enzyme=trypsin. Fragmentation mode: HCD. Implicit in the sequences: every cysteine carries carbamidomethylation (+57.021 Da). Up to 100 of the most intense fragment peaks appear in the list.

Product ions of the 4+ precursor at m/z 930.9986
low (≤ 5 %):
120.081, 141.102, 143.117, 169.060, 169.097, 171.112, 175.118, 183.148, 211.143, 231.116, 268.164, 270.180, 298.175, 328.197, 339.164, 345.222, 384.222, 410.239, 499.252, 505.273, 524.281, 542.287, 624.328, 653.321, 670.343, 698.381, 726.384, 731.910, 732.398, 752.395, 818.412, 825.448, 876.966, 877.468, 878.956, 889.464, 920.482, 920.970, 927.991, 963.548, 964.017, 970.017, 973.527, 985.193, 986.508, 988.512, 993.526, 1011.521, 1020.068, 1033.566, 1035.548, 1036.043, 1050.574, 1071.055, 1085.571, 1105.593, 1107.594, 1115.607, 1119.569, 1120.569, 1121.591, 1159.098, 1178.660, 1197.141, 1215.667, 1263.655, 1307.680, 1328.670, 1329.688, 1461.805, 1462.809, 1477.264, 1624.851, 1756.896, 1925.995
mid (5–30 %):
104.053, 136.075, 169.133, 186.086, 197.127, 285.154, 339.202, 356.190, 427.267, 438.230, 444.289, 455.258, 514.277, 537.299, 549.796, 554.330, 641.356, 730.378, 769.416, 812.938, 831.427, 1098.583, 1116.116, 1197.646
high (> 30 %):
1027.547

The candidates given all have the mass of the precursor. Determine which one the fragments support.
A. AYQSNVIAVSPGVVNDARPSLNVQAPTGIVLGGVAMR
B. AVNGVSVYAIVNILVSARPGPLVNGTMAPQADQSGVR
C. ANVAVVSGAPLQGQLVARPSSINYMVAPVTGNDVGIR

Chosen: C (ANVAVVSGAPLQGQLVARPSSINYMVAPVTGNDVGIR).

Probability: 0.98
Assigned peaks:
mz,ion
175.118,y1
345.222,y3
444.289,y4
730.378,y7
831.427,y8
1027.547,y10
514.277,y10^2+
1098.583,y11
549.796,y11^2+
1197.646,y12
1307.680,y25^2+
186.086,b2
285.154,b3
356.190,b4
455.258,b5
554.330,b6
641.356,b7
698.381,b8
769.416,b9
1115.607,b23^2+
1197.141,b24^2+
328.197,y3-NH3
427.267,y4-NH3
542.287,y5-NH3
505.273,y10-H2O^2+
1624.851,y32-H2O^2+
169.060,b2-NH3
339.164,b4-NH3
438.230,b5-NH3
537.299,b6-NH3
624.328,b7-NH3
752.395,b9-NH3
993.526,b21-NH3^2+
141.102,int(AP-CO)
143.117,int(VA-CO)
169.097,int(AP)
169.133,int(PV-CO)
171.112,int(VA)
183.148,int(PL-CO)
197.127,int(PV)
211.143,int(PL)
231.116,int(MV)
268.164,int(VAP)
270.180,int(VAV)
298.175,int(PVT)
339.202,int(PLQ)
384.222,int(NVAV)
410.239,int(APLQ)
524.281,int(PLQGQ)
104.053,M immonium
136.075,Y immonium
1116.116,b23^2+ M+1